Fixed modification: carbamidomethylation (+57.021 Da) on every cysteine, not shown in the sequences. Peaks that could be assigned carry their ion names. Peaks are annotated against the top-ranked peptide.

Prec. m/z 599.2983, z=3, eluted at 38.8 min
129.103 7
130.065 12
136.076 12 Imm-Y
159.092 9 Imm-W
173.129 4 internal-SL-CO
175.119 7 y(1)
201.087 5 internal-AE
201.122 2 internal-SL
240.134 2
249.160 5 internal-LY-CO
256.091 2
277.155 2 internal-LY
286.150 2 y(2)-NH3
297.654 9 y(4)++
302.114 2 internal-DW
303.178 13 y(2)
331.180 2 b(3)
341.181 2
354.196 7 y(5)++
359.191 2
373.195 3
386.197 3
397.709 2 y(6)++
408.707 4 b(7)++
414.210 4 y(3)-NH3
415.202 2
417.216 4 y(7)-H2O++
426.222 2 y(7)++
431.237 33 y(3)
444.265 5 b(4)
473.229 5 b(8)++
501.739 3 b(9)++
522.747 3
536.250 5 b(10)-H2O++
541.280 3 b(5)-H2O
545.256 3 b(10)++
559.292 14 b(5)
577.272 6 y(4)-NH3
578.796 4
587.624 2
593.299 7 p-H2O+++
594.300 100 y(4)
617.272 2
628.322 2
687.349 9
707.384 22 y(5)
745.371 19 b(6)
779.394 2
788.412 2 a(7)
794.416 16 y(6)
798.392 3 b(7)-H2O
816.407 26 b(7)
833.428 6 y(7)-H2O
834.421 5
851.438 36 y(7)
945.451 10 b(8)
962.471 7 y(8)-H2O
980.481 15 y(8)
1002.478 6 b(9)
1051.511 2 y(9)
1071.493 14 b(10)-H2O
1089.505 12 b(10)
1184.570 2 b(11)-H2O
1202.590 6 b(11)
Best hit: KAMLDWAEGSLYQQR (almost certain)
Modifications: none; Monoisotopic mass: 1794.8723 Da; Precursor error: +0.4 ppm; Cleavages seen: 12 of 14; Neutral mass: 1794.873 Da; Order not shown by the fragments: K1-M3

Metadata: Conditions of this sample: run type: standard. Fragmentation mode: HCD. Source: synthetic peptides.